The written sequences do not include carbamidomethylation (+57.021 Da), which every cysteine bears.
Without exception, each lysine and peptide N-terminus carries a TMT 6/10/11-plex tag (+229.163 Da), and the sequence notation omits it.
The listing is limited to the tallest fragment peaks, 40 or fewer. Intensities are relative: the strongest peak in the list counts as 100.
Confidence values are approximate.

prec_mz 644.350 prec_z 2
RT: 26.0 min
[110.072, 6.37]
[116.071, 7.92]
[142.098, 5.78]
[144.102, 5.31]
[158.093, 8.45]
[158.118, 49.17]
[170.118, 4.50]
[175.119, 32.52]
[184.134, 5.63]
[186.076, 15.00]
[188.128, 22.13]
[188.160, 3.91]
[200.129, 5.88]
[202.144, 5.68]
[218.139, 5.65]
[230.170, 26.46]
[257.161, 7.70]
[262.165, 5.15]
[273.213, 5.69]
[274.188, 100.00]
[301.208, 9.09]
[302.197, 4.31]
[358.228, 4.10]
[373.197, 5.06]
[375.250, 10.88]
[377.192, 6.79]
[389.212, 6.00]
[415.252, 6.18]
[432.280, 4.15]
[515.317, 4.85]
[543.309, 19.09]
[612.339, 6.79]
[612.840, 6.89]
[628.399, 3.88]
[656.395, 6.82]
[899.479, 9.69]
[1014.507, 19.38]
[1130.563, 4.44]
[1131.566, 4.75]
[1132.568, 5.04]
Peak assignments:
175.119 → y1 +R
274.188 → y2 +V
389.212 → y3 +D
373.197 → y6++ +LQN[+0.9840]
301.208 → b1 +A
358.228 → b2 +G
415.252 → b3 +G
543.309 → b4 +Q
656.395 → b5 +L
899.479 → b7 +QN[+0.9840]
1014.507 → b8 +D
158.093 → y1-NH3
257.161 → y2-NH3
273.213 → a1
515.317 → a4
628.399 → a5
230.170 → intact tag
Interpretation: AGGQLQN[+0.9840]DVR
Probability: 90%
Competing matches: AGGQLQ[+0.9840]NDVR (10%)
The peaks do not settle the modification site.
Mods: deamidation on N7
Backbone bonds with an ion: 8 of 9
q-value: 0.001
From protein: Nebulin-related-anchoring protein (Nrap, Q80XB4)
Position in protein: 216-225
Protein's organism: Mus musculus
Observed mass: 1286.685 Da

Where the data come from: organism=Mus musculus. The sample: strain: C57BL/6 background; material: tibialis anterior muscle; health: mixed: healthy and Duchenne muscular dystrophy models; time: 16 weeks of age; multiplexed genotypes: wild type, mdx, mdx52 (3 mice each); fraction: IEF fraction 29. The digesting enzyme was trypsin. Mass spectrometer Q Exactive, fragmentation HCD.